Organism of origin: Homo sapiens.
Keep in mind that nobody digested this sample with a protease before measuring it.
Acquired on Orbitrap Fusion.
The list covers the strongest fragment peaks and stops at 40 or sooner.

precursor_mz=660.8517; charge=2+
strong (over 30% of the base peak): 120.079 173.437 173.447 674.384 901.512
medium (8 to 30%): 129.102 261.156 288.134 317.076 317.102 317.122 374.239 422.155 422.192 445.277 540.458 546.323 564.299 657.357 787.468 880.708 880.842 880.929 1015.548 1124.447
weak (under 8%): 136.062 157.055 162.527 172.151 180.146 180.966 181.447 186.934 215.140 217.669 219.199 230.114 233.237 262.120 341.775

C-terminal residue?
Lysine, symbol K.

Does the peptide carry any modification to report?
Nope.

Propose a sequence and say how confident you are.
1) ASFNNIQTAINK | 0.99

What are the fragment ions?
- 120.079: imm(F)
- 901.512: y8
- 674.384: y6
- 129.102: y1-H2O
- 787.468: y7
- 1015.548: y9
- 261.156: y2
- 546.323: y5
- 374.239: y3
- 657.357: y6-NH3
- 445.277: y4
- 288.134: b3-H2O

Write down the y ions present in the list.
y2, y3, y4, y5, y6, y7, y8 and y9.

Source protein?
Mediator of RNA polymerase II transcription subunit 21 (MED21, Q13503), residues 33 to 44.